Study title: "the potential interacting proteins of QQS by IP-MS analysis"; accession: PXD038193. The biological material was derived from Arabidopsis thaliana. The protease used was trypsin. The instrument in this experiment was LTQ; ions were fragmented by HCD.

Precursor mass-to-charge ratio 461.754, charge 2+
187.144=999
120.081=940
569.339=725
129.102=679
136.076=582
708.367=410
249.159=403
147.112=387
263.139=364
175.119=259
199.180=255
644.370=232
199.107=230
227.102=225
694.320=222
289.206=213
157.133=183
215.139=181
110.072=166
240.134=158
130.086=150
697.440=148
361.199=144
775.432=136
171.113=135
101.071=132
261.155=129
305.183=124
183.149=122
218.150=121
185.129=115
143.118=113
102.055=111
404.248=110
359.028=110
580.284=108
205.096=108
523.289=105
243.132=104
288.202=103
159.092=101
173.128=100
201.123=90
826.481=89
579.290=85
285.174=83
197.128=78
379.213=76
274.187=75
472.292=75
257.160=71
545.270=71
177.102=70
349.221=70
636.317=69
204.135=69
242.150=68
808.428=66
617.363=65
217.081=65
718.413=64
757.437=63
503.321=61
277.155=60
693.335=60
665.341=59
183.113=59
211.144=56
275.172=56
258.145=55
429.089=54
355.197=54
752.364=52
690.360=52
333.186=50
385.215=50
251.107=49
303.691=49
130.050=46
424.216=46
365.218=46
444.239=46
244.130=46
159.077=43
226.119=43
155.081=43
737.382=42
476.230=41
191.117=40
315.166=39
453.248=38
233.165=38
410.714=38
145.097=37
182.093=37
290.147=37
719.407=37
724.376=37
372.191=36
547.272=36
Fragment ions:
147.112	y1
218.150	y2
305.183	y3
404.248	y4
503.321	y5
617.363	y6
718.413	y7
775.432	y8
205.096	b2
129.102	y1-H2O
130.086	y1-NH3
201.123	y2-NH3
379.213	y8-H2O 2+
177.102	a2
453.248	p-NH3 2+
120.081	Imm-F
What it could be:
  FGTNVVSAK (0.99)
Calculated mass: 921.4920 Da
Bonds covered: 8 of 8
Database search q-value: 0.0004
Residues the ladder does not order: none